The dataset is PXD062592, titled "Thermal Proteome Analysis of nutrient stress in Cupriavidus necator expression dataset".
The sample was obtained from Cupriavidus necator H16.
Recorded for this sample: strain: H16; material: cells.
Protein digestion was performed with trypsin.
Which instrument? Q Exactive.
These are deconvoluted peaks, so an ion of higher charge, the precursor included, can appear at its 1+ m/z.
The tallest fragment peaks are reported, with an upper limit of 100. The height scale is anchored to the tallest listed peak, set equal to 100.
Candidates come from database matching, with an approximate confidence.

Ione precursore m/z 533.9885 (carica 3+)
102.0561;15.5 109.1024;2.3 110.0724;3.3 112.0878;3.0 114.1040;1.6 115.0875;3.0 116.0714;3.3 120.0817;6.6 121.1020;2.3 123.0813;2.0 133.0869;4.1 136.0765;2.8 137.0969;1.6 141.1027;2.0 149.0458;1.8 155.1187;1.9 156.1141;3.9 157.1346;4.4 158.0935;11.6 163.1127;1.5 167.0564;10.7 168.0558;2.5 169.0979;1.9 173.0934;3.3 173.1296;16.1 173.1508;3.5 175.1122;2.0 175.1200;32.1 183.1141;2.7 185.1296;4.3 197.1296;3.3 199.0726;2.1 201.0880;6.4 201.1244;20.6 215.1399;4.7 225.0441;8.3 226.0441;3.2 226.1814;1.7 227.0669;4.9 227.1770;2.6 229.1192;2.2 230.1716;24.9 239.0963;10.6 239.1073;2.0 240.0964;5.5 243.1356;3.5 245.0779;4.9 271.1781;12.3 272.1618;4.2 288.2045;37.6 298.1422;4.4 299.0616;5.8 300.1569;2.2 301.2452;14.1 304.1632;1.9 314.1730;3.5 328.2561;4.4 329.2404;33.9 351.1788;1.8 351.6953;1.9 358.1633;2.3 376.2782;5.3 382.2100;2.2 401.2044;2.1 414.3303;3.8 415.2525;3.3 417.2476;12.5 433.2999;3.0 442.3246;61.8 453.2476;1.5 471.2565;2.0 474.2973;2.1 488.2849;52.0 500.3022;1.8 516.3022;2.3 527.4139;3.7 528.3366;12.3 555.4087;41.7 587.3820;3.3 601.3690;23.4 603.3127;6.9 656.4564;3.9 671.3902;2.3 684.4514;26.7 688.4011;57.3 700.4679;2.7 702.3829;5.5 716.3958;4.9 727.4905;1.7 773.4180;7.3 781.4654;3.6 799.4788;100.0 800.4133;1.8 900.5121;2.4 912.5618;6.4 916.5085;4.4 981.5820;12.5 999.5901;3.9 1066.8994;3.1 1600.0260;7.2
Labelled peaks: 175.1200 (y1) | 288.2045 (y2) | 417.2476 (y3) | 488.2849 (y4) | 601.3690 (y5) | 688.4011 (y6) | 916.5085 (y8) | 329.2404 (b1) | 442.3246 (b2) | 555.4087 (b3) | 684.4514 (b4) | 799.4788 (b5) | 912.5618 (b6) | 999.5901 (b7) | 158.0935 (y1-NH3) | 271.1781 (y2-NH3) | 471.2565 (y4-NH3) | 781.4654 (b5-H2O) | 981.5820 (b7-H2O) | 301.2452 (a1) | 414.3303 (a2) | 527.4139 (a3) | 656.4564 (a4) | 157.1346 (internal LA-CO) | 173.0934 (internal AE-CO) | 173.1296 (internal LS-CO) | 183.1141 (internal LS-H2O) | 185.1296 (internal LA) | 201.0880 (internal AE) | 201.1244 (internal LS) | 215.1399 (internal LE-CO) | 227.0669 (internal ED-H2O) | 227.1770 (internal LL) | 229.1192 (internal DL) | 243.1356 (internal LE) | 245.0779 (internal ED) | 272.1618 (internal SLA) | 314.1730 (internal LAE) | 358.1633 (internal LED) | 401.2044 (internal SLAE) | 102.0561 (immonium E) | 112.0878 (immonium R-NH3) | 230.1716 (intact tag)
Peptide: [TMT6plex]-VLLEDLSLAELR (99%)
Mods: a TMT 6/10/11-plex tag on the N-terminus
Elemental formula: C69[13C]4H127N16[15N]O22
Monoisotopic mass: 1598.9446 Da
Matched intensity: 77%
Cleavages seen: 11 of 11
Observed mass: 1598.944 Da
Order not shown by the fragments: none